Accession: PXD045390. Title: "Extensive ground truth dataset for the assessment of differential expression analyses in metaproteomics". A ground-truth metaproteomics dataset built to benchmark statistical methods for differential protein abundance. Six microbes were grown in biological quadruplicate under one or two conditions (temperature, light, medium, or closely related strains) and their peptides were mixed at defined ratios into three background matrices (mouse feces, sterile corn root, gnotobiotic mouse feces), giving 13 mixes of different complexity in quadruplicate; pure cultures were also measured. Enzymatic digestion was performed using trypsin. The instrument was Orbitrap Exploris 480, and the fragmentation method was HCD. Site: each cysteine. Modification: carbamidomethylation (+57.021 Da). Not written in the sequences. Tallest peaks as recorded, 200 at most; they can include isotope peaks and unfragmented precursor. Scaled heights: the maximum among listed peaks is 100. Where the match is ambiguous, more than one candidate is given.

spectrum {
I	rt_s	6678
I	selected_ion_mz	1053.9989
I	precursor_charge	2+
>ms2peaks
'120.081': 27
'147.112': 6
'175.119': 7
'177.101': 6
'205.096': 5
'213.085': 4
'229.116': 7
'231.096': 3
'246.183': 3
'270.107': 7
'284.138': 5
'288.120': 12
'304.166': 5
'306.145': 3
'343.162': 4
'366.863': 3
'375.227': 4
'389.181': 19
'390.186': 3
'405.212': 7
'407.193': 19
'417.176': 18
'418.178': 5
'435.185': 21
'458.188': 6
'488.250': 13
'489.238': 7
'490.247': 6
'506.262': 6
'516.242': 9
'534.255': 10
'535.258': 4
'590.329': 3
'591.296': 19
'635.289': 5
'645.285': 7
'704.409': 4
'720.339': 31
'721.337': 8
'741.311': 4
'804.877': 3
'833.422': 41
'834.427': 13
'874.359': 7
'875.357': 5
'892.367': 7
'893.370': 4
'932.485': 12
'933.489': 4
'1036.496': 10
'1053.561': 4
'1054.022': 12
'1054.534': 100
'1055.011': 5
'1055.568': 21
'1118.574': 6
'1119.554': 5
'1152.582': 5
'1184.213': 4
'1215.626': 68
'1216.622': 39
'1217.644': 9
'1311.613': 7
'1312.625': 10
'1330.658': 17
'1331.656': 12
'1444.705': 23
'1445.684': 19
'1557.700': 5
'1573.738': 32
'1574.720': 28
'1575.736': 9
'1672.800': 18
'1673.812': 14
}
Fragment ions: 147.112 is y1+ +K, 246.183 is y2+ +V, 375.227 is y3+ +E, 591.296 is y5+ +TD, 720.339 is y6+ +E, 833.422 is y7+ +I, 932.485 is y8+ +V, 1118.574 is y9+ +W, 1215.626 is y10+ +P, 1330.658 is y11+ +D, 1444.705 is y12+ +N, 1573.738 is y13+ +E, 1672.800 is y14+ +V, 231.096 is b2+ +ET, 288.120 is b3+ +G, 435.185 is b4+ +F, 534.255 is b5+ +V, 892.367 is b8+ +END, 1312.625 is y11-H2O+, 213.085 is b2-H2O+, 270.107 is b3-H2O+, 417.176 is b4-H2O+, 516.242 is b5-H2O+, 645.285 is b6-H2O+, 874.359 is b8-H2O+, 407.193 is a4+, 506.262 is a5+, 177.101 is int. GF-CO, 205.096 is int. GF, 229.116 is int. VE, 284.138 is int. PW, 304.166 is int. GFV, 306.145 is int. TGF, 343.162 is int. VEN, 405.212 is int. TGFV, 458.188 is int. VEND, 120.081 is imm F, 418.178 is b4-H2O+ 13C, 535.258 is b5+ 13C, 721.337 is y6+ 13C, 834.427 is y7+ 13C, 875.357 is b8-H2O+ 13C, 893.370 is b8+ 13C, 933.489 is y8+ 13C, 1216.622 is y10+ 13C, 1331.656 is y11+ 13C, 1673.812 is y14+ 13C
Best candidate: ETGFVENDPWVIETDEVK, probability 99%
Modified residues: none
Molecular formula: C94H139N21O34
Bond coverage: 15 of 17
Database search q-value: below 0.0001
Precursor neutral mass: 2105.983 Da